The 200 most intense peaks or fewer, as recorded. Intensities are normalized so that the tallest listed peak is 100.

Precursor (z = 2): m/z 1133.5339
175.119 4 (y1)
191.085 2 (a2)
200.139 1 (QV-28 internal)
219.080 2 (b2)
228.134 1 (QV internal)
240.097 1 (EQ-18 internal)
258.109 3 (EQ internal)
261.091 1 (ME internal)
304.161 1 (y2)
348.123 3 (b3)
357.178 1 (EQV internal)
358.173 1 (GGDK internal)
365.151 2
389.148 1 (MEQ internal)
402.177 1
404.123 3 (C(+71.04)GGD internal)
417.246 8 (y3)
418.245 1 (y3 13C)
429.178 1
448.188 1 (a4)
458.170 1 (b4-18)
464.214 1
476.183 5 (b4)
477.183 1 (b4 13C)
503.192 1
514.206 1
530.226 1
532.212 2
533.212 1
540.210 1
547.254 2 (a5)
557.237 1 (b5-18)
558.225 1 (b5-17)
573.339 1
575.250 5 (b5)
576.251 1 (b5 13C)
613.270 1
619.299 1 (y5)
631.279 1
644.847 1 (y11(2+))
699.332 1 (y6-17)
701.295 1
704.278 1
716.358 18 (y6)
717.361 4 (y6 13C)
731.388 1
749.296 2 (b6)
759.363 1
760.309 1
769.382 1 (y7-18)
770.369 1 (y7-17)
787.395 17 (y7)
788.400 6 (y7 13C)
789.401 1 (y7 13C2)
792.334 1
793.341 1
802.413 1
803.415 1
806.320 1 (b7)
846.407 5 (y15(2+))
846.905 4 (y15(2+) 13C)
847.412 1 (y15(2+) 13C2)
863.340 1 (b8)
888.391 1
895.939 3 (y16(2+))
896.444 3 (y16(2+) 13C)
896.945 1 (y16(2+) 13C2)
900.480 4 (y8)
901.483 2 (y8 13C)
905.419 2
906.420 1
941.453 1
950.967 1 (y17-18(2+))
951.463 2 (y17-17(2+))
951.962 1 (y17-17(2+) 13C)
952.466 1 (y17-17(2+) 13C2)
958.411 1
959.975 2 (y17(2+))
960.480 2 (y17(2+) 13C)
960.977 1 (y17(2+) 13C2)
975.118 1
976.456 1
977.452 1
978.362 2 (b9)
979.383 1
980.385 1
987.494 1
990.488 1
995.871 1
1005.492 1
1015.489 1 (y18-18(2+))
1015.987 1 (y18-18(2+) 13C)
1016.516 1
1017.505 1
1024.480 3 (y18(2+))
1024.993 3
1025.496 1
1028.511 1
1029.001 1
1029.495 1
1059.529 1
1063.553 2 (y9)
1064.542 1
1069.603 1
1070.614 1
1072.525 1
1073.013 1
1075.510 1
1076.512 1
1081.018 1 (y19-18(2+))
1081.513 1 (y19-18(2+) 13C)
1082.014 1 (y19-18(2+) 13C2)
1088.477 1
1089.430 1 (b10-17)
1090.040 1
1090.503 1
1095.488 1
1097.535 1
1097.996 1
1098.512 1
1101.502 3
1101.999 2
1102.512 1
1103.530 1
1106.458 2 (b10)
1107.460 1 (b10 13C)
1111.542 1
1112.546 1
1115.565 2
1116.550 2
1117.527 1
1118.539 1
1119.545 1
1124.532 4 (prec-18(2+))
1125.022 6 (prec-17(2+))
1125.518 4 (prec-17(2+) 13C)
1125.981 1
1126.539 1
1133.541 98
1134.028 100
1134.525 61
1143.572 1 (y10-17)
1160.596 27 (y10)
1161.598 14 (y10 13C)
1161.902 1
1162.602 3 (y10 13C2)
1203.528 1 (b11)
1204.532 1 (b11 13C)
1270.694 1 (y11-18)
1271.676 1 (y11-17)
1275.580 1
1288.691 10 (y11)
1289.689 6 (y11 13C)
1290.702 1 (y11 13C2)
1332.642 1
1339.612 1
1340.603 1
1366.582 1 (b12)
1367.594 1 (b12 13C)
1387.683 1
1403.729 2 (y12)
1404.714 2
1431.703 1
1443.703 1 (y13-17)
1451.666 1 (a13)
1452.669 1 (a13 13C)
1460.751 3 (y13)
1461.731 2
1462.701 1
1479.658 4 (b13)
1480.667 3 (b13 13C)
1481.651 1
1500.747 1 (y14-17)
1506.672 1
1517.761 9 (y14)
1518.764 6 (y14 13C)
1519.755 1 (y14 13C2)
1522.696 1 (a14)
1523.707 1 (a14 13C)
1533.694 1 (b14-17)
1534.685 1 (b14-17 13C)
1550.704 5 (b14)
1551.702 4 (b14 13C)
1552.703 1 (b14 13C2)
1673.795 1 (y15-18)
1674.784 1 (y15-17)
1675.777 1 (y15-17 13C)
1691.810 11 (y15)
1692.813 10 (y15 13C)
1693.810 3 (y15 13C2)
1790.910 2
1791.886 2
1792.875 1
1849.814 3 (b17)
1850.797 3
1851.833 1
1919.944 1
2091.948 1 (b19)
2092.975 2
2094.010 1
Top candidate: SMEQVC(+71.04)GGDKPYIAPSDLER 90%
Modifications: propionamide on C6 | Intensity explained: 47% | Cleavages seen: 17 of 19 | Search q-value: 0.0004 | Protein match: Atlastin-2 (ATL2, Q8NHH9) | Position in protein: 397-416 | Protein's organism: Homo sapiens | Measured neutral mass: 2265.053 Da | Residues the ladder does not order: S1-M2, S16-D17

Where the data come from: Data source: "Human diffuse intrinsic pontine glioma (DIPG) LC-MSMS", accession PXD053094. Source organism: Homo sapiens. The sample: material: anti-Flag immunoprecipitate from whole-cell lysate; extract: Flag affinity pull-down, SDS-PAGE gel bands. Cleavage enzyme: trypsin. Fragment spectra were generated by HCD and measured on Q Exactive HF.